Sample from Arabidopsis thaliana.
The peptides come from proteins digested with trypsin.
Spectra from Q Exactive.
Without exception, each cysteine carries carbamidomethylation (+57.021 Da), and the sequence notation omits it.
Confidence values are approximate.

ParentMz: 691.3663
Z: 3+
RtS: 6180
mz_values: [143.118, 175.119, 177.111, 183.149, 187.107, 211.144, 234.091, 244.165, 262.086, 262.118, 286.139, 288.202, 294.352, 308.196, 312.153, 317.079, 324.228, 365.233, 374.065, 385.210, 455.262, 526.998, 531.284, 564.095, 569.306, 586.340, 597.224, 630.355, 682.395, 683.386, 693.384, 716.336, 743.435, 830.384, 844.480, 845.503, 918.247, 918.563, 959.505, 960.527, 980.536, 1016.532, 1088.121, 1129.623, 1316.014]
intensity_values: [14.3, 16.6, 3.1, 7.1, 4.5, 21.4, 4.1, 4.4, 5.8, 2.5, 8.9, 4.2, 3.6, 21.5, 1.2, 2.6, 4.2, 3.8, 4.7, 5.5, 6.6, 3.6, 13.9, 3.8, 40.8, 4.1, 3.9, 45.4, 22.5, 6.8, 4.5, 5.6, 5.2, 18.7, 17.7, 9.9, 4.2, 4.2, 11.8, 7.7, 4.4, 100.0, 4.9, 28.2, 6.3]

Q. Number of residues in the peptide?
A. Number of residues: 18.

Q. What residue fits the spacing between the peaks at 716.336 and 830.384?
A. The gap comes to 114.048. The residue that fits is asparagine (N), residue mass 114.043.

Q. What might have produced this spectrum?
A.
1. TCPPIFNIIGDTIVNELR	very high

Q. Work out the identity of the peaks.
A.
175.119 → y1
183.149 → internal-PI-CO
211.144 → internal-PI
234.091 → a2
262.086 → b2
262.118 → internal-FN
286.139 → internal-IGD
288.202 → y2
308.196 → internal-PPI
455.262 → internal-PPIF
531.284 → y4
569.306 → internal-PPIFN
630.355 → y5
716.336 → b6
743.435 → y6
830.384 → b7
844.480 → y7
959.505 → y8
1016.532 → y9
1129.623 → y10

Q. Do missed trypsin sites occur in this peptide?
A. There are none.

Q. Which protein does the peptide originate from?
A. Peroxidase 23 (PER23, O80912), residues 39 to 56 (not unique: other genes encoding it, 3).

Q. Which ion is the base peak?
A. Identity of m/z 1016.532: y9 - the last 9 residues (GDTIVNELR), charge 1+.

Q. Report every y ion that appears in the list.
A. y1, y2, y4, y5, y6, y7, y8, y9 and y10.